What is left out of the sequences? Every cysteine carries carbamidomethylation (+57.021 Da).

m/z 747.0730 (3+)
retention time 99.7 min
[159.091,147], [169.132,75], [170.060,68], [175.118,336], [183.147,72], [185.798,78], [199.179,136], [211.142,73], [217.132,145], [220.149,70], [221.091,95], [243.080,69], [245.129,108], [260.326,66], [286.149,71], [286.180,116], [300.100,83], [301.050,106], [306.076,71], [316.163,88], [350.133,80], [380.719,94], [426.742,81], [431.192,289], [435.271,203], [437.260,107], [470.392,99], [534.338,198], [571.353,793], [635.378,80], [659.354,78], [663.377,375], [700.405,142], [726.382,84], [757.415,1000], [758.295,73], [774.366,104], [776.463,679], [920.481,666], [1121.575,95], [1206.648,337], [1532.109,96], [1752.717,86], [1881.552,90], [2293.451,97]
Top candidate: LAIHVELPFADLYGEPVSIR
Confidence: very strong
Mods: none
Elemental formula: C105H163N25O29
Calculated monoisotopic mass: 2238.2049 Da
Source protein: histidine kinase (NITMOv2_1523, A0A0K2GAI2)
Precursor neutral mass: 2238.197 Da
Labelled peaks:
- 175.118: y1
- 571.353: y5
- 286.180: y5(2+)
- 700.405: y6
- 757.415: y7
- 920.481: y8
- 435.271: b4
- 534.338: b5
- 663.377: b6
- 776.463: b7
- 437.260: b8(2+)
- 1206.648: b11
- 183.147: int. LP-28
- 211.142: int. LP
- 217.132: int. PF-28
- 221.091: int. YG
- 245.129: int. PF
- 316.163: int. PFA
- 350.133: int. YGE
- 431.192: int. PFAD

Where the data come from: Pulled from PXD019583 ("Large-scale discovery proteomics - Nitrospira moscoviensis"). Organism(s): Nitrospira moscoviensis. Conditions of this sample: run type: fraction series; strain: M-1; genome: NZ_CP011801.1; material: cells; medium: NOB mineral salts medium with nitrite; setting: membrane bioreactor, steady state; extract: soluble protein fraction, high pH reversed-phase fractionated; fraction: high pH fraction 7. The protease here was trypsin. Data acquired on Q Exactive.